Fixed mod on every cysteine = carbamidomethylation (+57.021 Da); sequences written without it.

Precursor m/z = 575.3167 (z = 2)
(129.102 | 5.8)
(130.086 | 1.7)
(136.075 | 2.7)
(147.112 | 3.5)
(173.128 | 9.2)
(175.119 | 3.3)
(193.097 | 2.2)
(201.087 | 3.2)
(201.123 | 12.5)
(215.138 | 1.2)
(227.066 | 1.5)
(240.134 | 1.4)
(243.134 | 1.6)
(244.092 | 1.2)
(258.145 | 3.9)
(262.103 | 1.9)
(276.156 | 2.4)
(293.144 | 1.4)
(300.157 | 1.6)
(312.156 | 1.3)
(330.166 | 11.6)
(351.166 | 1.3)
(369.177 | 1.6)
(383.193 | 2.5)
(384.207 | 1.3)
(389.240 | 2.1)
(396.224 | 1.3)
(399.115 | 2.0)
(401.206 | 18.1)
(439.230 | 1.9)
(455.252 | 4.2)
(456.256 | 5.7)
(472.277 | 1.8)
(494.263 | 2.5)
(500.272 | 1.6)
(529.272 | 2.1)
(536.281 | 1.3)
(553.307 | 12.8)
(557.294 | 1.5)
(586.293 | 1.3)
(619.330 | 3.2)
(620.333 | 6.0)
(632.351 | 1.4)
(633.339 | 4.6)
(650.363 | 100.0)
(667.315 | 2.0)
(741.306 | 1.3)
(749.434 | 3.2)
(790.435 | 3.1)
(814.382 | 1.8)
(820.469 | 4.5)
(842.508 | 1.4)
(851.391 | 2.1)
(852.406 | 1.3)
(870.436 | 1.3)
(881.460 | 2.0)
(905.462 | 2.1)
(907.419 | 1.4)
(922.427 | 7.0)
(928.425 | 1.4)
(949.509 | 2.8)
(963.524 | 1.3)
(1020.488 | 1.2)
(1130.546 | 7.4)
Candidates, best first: {"SLEAVPPPPSR": "99%"}
Molecular formula: C51H84N14O16
Error: -0.1 ppm
Explained intensity: 68%
Cleavages seen: 7 of 10
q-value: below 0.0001
Fragment ions: 173.128 a2, 175.119 y1, 201.087 int EA, 201.123 b2, 215.138 int LE-CO, 243.134 int LE, 300.157 int EAV, 312.156 b3-H2O, 330.166 b3, 383.193 b4-H2O, 401.206 b4, 439.230 y4-NH3, 456.256 y4, 472.277 a5, 500.272 b5, 536.281 y5-NH3, 553.307 y5, 632.351 y6-H2O, 633.339 y6-NH3, 650.363 y6, 749.434 y7, 820.469 y8, 949.509 y9

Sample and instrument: Recorded for this sample: organism: Cuerna striata; material: spermatostyles (pooled from several males); extract: SDS-PAGE gel slice, in-gel tryptic digest; fraction: gel slice 2. Peptides were produced with trypsin as the protease. Recorded on Orbitrap Fusion Lumos.